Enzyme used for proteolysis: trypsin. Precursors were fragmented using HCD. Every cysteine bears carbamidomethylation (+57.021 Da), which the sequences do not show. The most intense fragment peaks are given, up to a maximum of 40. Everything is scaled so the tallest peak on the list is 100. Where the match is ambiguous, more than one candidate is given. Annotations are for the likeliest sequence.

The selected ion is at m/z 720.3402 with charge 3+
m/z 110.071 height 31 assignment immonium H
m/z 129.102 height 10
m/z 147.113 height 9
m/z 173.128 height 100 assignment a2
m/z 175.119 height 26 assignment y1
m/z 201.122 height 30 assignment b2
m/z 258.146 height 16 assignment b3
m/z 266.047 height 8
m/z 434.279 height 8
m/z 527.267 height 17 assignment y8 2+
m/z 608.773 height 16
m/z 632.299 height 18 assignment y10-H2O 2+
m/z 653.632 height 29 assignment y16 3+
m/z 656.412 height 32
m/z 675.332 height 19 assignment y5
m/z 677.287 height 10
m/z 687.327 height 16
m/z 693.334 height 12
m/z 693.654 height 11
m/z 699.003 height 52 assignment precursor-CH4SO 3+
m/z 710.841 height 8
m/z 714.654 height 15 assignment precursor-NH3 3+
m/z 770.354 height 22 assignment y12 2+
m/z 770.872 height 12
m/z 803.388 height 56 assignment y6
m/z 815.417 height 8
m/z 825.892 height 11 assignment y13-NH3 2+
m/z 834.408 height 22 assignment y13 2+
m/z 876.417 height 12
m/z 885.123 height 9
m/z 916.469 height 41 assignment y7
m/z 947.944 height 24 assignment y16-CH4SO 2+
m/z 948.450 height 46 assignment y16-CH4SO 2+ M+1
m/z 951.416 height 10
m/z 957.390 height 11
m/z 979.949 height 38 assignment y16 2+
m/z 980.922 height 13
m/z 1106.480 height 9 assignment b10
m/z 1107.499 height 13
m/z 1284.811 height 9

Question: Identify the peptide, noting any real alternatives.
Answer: SLGSM(ox)KEENNHLQEELER, 99%